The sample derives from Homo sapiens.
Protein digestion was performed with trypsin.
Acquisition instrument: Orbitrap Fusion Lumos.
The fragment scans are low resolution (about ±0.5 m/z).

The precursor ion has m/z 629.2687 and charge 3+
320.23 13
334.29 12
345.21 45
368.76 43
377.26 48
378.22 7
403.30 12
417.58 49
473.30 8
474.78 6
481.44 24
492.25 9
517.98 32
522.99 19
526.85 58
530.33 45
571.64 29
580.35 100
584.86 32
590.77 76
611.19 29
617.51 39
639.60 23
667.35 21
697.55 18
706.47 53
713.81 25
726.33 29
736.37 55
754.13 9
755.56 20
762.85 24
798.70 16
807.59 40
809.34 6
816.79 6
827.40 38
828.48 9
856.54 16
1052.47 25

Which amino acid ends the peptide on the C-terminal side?
Arginine, R.

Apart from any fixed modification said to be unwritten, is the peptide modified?
Yes. Modification list: a TMT 6/10/11-plex tag on the N-terminus and phosphorylation on S5.

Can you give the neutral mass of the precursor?
From (m/z − 1.00728) × 3 we get 1884.784 Da.

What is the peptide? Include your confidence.
[TMT6plex]-DQGHS[Phospho]PQTSFDSDR (99%)

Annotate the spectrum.
526.85 (y9^2), 736.37 (b5-H3PO4), 706.47 (b11-H3PO4^2), 417.58 (b6-H3PO4^2 or b5^2), 377.26 (y3), 345.21 (b1), 530.33 (b3 or b7^2), 368.76 (b5-H3PO4^2), 807.59 (b13-H3PO4^2), 827.40 (y7), 726.33 (y6), 1052.47 (y9), 481.44 (b7-H3PO4^2), 667.35 (b4), 755.56 (b11^2), 798.70 (b12^2), 856.54 (b13^2), 320.23 (y5^2), 334.29 (b4^2), 492.25 (y4), 828.48 (y7 iso1), 473.30 (b2), 378.22 (y3 iso1), 809.34 (y7-H2O)

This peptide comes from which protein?
FERM domain-containing protein 4B (FRMD4B, Q9Y2L6), residues 911 to 924.

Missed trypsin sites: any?
None present.